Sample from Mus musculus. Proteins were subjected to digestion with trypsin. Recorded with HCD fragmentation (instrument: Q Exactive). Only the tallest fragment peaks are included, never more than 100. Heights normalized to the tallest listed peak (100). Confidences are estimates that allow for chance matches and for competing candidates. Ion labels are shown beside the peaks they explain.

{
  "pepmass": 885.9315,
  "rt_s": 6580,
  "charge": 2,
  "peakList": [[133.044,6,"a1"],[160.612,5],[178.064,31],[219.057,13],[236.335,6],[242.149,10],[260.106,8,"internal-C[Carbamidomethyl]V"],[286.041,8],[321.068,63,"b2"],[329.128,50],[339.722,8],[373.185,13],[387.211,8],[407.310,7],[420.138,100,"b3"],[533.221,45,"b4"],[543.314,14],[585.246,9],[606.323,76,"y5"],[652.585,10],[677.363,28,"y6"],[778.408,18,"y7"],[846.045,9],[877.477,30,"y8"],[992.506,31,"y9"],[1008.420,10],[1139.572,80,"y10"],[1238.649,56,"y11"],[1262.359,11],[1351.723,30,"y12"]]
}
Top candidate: C[Carbamidomethyl]C[Carbamidomethyl]VLVFDVTAPNTFK (99%)
Molecular formula: C79H123N19O23S2; Calculated monoisotopic mass: 1769.8481 Da; Error: +0.2 ppm; Share of listed intensity explained: 72%; Backbone bonds with an ion: 9 of 14; Protein: Ras-related protein Rab-7a (Rab7a, P51150); Cleavage: one end was not made by the enzyme